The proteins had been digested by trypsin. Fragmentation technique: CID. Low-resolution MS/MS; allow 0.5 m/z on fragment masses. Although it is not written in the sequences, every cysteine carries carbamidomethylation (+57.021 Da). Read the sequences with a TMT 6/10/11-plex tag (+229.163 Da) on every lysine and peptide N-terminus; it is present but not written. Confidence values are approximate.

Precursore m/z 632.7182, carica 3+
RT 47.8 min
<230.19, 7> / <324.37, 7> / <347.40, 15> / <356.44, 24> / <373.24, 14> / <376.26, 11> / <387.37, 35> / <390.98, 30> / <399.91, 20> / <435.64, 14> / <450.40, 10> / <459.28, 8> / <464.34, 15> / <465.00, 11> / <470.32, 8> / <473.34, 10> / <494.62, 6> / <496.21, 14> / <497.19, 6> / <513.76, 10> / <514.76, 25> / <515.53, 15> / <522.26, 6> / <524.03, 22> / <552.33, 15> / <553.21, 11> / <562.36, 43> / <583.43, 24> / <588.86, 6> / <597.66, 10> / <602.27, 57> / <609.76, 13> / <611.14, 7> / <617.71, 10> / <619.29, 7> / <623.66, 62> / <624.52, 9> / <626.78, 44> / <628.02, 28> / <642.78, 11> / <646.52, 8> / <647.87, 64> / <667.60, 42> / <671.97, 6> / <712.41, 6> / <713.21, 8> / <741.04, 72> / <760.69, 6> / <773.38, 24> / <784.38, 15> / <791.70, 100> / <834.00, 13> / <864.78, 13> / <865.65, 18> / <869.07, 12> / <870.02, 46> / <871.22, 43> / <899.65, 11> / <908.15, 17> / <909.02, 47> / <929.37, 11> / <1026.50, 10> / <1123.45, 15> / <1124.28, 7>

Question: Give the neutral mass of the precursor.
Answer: The value is 1895.133 Da, the product of (m/z − 1.00728) and 3.

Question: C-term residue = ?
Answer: K, that is, lysine.

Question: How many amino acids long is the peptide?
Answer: Number of residues: 11.

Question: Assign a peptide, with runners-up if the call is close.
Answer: VSKPPPTEPEK 0.99

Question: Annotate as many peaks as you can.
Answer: y1 = 376.26, b3²⁺ = 387.37, b4²⁺ = 435.64, y7²⁺ = 513.76, y8²⁺ = 562.36, b7²⁺ = 583.43, y3 = 602.27, p-H2O³⁺ = 626.78, b8²⁺ = 647.87, y4-H2O = 713.21, y9²⁺ = 741.04, b10²⁺ = 760.69, b3 = 773.38, y10²⁺ = 784.38, y6 = 929.37, y7 = 1026.50, y8 = 1123.45, y8+i = 1124.28

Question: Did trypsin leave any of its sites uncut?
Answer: The peptide contains none.

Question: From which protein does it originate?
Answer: Protein piccolo (Pclo, Q9QYX7), residues 970 to 980.

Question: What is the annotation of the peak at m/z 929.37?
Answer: m/z 929.37: y6, the last 6 residues (PTEPEK), charge 1+.

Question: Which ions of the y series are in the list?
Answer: y1, y3, y6, y7, y8, y9 and y10.